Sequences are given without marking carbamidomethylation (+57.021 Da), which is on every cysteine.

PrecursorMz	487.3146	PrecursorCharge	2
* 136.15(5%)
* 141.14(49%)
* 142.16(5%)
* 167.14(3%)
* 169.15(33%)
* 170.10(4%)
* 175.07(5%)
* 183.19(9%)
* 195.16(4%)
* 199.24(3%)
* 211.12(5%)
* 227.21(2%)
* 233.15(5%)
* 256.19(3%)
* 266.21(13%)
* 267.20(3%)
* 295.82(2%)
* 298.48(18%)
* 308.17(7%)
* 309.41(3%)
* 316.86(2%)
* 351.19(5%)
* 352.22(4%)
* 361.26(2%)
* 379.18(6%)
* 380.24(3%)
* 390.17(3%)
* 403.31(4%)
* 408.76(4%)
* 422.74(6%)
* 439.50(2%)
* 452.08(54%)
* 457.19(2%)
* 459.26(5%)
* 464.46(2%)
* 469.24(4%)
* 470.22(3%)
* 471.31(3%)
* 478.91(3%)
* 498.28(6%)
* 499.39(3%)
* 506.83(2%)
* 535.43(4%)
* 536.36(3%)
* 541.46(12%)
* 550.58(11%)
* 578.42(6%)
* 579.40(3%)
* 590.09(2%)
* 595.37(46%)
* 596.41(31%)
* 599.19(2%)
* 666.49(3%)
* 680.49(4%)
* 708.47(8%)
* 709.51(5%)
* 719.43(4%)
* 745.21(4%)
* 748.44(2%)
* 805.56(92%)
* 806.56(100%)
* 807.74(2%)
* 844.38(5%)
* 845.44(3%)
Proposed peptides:
#1 APPLPPILR, 99%
Modified residues: none
Precursor error: +2.7 ppm
Share of listed intensity explained: 51%
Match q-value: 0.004
Protein: WAS/WASL-interacting protein family member 2 (WIPF2, F1RXC5)
Organism: Sus scrofa
Observed mass: 972.615 Da
Explained peaks: {"y7": 805.56, "y8++": 452.08, "a2": 141.14, "y5": 595.37, "b2": 169.15, "y5++": 298.48, "b3": 266.21, "y6": 708.47, "b4": 379.18, "y4": 498.28, "y1": 175.07, "a4": 351.19, "b4-H2O": 361.26}

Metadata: The analysed material came from Sus scrofa domesticus. Sample conditions: strain: Duroc; material: seminal plasma extracellular vesicles; method: nano-LC C18, Orbitrap Fusion Lumos, positive mode, data-dependent acquisition. The digest was prepared with trypsin. The technique used to fragment the peptides was HCD. Fragment m/z values are accurate only to about 0.5.